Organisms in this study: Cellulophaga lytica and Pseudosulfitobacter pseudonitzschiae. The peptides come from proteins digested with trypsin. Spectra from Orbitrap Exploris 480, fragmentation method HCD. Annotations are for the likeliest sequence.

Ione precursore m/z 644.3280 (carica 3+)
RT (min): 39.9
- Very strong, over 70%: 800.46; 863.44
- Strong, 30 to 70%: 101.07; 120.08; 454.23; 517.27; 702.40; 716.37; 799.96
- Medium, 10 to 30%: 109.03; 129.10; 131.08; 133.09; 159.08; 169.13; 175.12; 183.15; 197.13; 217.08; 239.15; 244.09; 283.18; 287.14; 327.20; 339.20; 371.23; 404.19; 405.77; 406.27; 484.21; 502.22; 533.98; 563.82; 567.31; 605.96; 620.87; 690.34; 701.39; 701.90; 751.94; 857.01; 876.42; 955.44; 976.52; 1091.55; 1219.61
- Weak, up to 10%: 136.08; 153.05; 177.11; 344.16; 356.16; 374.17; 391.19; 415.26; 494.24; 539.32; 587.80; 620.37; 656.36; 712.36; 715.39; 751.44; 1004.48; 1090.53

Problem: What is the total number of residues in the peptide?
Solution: Residues: 17.

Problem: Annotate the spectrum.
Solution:
y1 175.12
y3 404.19
y4 517.27
y6 716.37
y7 863.44
y8 976.52
y9 1091.55
y10 1219.61
y12++ 715.39
b2 159.08
b3 287.14
b4 374.17
b5 502.22
b7 712.36
b9 955.44
b4-H2O 356.16
b5-H2O 484.21
a2 131.08
int. QPI 339.20
int. QSQ 344.16
int. PIQD 454.23
imm(Q) 101.07
imm(F) 120.08

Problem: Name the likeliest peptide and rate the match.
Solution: SAQSQPIQDIFAQINDR (0.99)

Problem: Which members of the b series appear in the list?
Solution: b2, b3, b4, b5, b7 and b9.

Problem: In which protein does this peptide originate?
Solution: Amidophosphoribosyltransferase (Celly_1248, F0RGP7, Cellulophaga lytica), residues 73 to 89.

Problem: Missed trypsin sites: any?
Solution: No.